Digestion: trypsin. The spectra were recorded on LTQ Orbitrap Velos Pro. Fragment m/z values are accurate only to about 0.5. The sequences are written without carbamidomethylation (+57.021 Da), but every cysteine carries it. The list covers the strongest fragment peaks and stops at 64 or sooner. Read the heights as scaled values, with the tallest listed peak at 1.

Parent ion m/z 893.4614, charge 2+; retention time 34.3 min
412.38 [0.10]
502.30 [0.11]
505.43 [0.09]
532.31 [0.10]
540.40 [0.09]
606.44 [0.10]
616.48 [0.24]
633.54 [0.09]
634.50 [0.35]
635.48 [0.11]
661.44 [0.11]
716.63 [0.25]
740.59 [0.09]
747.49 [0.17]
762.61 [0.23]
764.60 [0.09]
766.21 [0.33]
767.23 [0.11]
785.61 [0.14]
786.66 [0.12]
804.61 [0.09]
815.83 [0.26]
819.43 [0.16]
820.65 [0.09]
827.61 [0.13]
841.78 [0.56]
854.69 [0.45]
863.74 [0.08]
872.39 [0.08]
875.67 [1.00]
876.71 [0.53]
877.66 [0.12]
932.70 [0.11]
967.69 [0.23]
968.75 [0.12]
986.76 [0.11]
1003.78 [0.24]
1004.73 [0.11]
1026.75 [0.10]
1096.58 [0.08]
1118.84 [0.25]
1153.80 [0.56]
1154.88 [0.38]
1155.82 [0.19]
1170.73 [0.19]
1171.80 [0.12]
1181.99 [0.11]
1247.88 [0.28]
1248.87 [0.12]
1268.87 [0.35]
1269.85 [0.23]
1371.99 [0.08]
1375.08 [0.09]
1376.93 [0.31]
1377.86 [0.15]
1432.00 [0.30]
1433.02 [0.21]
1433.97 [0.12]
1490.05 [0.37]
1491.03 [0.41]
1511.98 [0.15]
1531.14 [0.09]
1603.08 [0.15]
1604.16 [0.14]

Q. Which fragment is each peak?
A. 412.38: y3, 540.40: y4, 740.59: y6, 854.69: y7, 967.69: y8, 1153.80: y10, 1268.87: y11, 1432.00: y12, 716.63: y12++, 766.21: y13++, 815.83: y14++, 633.54: b6, 932.70: b9, 1511.98: b14, 968.75: y8 iso1, 1154.88: y10 iso1, 1269.85: y11 iso1, 1433.02: y12 iso1

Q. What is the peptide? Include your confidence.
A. GVVVYDGEINSLQHQK [99%]